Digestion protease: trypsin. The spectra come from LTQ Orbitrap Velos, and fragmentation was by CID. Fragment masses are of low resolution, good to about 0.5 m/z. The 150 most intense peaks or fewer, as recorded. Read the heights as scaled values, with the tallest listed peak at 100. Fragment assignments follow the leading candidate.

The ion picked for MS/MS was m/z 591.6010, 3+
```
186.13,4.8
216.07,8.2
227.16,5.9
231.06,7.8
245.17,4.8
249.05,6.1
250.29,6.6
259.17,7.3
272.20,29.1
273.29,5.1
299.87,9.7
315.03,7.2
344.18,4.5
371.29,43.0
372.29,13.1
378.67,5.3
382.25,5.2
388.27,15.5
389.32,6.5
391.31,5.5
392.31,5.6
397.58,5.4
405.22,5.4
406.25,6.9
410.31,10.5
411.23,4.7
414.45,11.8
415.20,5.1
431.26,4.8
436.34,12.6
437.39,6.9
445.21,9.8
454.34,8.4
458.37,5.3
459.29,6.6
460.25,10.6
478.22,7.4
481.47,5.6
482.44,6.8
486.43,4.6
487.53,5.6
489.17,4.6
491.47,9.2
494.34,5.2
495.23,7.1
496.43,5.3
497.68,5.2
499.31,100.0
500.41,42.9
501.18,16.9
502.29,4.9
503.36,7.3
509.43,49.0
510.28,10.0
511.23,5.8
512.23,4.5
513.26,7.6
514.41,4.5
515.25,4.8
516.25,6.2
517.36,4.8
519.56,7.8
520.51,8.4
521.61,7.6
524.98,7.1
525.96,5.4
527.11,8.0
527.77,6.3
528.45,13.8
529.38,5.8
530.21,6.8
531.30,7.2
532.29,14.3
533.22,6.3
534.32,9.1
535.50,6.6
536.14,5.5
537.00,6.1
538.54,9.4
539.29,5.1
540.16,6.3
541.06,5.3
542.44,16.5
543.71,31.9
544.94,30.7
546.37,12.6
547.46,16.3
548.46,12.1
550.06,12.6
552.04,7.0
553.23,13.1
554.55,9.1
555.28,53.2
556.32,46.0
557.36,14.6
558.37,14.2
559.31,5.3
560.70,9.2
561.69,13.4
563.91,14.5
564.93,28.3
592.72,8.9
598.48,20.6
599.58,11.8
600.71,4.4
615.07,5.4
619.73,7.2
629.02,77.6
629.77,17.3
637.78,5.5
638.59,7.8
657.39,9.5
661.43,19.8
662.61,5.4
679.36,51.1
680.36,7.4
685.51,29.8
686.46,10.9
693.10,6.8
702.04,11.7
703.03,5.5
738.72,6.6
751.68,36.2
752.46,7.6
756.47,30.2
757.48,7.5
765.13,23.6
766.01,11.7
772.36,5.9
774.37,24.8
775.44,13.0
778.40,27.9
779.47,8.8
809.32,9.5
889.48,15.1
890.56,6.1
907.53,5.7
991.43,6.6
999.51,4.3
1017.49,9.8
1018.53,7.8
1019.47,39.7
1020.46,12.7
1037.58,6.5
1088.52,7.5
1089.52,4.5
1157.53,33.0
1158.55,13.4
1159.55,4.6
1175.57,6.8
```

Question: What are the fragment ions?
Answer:
y2 272.20
y3 371.29
y4 499.31
y5 598.48
y5²⁺ 299.87
y6 685.51
y7 756.47
y8 999.51
y9²⁺ 564.93
b2 227.16
b7 774.37
b8 1017.49
b8²⁺ 509.43
b9 1088.52
b12²⁺ 702.04
b13²⁺ 751.68
b11-H2O²⁺ 629.02
y3 iso1 372.29
y6 iso1 686.46
y7 iso1 757.48
b7 iso1 775.44
b8 iso1 1018.53
b9 iso1 1089.52

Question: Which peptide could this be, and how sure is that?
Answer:
#1 PEPSFSEY[+79.9663]ASVQVPR (prob. 90%)
#2 EKLEVRNM[+15.9949]QEEGS[+79.9663]K (prob. 5%)
More than one peptide fits the precursor and some of the fragments.

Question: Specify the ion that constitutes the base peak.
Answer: The identity of the m/z 499.31 peak is y4: the last 4 residues (QVPR), charge 1+.

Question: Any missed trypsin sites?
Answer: No.

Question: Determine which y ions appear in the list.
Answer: y2, y3, y4, y5, y6, y7, y8 and y9.